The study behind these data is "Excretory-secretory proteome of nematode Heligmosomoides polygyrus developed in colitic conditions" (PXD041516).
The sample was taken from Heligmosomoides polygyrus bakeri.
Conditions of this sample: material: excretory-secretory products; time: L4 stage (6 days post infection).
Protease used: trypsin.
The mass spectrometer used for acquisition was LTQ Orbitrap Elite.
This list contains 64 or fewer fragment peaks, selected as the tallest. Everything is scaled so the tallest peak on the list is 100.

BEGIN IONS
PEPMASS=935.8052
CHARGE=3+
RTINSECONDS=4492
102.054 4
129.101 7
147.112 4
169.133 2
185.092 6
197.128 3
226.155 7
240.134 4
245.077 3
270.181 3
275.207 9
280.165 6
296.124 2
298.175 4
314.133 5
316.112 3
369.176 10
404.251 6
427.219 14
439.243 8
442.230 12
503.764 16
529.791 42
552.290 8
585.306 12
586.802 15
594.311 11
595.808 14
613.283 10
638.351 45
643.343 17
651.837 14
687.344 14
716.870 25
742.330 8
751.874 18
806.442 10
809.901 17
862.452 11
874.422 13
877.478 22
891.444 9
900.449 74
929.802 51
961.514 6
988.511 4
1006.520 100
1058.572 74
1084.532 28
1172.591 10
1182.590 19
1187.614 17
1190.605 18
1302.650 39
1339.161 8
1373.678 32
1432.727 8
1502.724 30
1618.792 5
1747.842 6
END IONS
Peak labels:
ion	m/z
b10	1006.520
y9	1058.572
y16++	900.449
p-H2O+++	929.802
b6	638.351
y9++	529.791
y11	1302.650
y12	1373.678
y13	1502.724
y20++	1084.532
b14++	716.870
b9	877.478
y22++	1182.590
b12	1190.605
b13-H2O++	643.343
b16++	809.901
y10	1187.614
b10++	503.764
b12-H2O++	586.802
int(EPSI)	427.219
b12++	595.808
y12++	687.344
b17++	874.422
y10-H2O++	585.306
b4	442.230
y7	862.452
y10++	594.311
int(PSIEAD)	613.283
int(PAAE)	369.176
b8	806.442
b12-H2O	1172.591
y16-H2O++	891.444
y2	275.207
b9++	439.243
b11++	552.290
y25++	1339.161
b14	1432.727
b2	226.155
y1-H2O	129.101
y8	961.514
b17	1747.842
int(PS)	185.092
y3	404.251
int(PSI-H2O)	280.165
b16	1618.792
int(PSE)	314.133
b10-H2O	988.511
y1	147.112
int(PAA)	240.134
immonium E	102.054
int(PSI)	298.175
int(PV)	197.128
int(EAD)	316.112
int(DE)	245.077
int(PV-CO)	169.133
int(PSE-H2O)	296.124
Call: KPSEPVPAAEPSIEADEPVEETVEKK
Confidence in the match: 0.99
Mods: none
Elemental formula: C122H197N29O46
Share of listed intensity explained: 96%
Backbone bonds with an ion: 19 of 25
Source protein: AT hook domain-containing protein (HPBE_LOCUS7596, A0A183FKD7)
Location: 40-65
Observed mass: 2804.394 Da
Residues the ladder does not order: S3-E4, P5-V6, P7-A8, E20-V23